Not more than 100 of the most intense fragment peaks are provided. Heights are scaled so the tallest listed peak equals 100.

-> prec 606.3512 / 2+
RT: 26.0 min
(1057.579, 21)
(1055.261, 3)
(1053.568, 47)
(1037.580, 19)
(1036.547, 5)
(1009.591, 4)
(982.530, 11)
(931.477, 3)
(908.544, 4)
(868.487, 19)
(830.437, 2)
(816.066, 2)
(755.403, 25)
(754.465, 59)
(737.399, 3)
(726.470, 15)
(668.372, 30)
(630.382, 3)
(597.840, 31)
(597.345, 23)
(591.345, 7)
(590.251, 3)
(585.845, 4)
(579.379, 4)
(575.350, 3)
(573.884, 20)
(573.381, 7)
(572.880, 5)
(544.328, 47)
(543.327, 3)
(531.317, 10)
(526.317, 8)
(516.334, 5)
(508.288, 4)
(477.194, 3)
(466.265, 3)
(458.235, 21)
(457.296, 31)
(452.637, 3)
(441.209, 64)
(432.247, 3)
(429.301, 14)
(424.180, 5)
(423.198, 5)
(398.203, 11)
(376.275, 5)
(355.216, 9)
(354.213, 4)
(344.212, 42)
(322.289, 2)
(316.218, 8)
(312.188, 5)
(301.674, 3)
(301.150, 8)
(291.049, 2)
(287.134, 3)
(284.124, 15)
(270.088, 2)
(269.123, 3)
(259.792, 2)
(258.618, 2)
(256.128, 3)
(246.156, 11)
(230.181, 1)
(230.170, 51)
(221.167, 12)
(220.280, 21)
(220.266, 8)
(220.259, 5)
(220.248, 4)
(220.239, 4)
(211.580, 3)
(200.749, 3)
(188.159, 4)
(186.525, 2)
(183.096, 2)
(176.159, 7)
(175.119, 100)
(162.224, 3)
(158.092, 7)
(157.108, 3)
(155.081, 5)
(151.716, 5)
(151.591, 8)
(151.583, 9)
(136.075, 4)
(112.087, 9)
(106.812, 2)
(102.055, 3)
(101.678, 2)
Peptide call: (+229.16)-NLSPLPGER
Certainty: 99%
Calculated monoisotopic mass: 1210.6873 Da
Precursor mass error: +0.5 ppm
Intensity explained: 64%
Bond coverage: 6 of 8
Precursor neutral mass: 1210.688 Da
Identified fragments:
m/z 102.055: imm E
m/z 112.087: imm R-NH3
m/z 155.081: int(PG)
m/z 157.108: y1-H2O
m/z 158.092: y1-NH3
m/z 175.119: y1
m/z 230.170: whole tag
m/z 284.124: int(PGE)
m/z 287.134: y2-NH3
m/z 316.218: a1
m/z 344.212: b1
m/z 429.301: a2
m/z 441.209: y4-NH3
m/z 457.296: b2
m/z 458.235: y4
m/z 516.334: a3
m/z 526.317: b3-H2O
m/z 544.328: b3
m/z 597.345: precursor-H2O^2+
m/z 597.840: precursor-NH3^2+
m/z 668.372: y6
m/z 726.470: a5
m/z 737.399: y7-H2O
m/z 754.465: b5
m/z 755.403: y7
m/z 868.487: y8
m/z 908.544: b7
m/z 1009.591: a8
m/z 1037.580: b8

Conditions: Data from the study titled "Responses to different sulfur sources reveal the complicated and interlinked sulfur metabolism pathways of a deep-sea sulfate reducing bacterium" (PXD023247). The sample derives from Oceanidesulfovibrio marinus. Conditions of this sample: run type: fraction series; strain: CS1; material: cells. The digest was prepared with trypsin. The fragmentation method was HCD, and the measurements were made on Q Exactive Plus.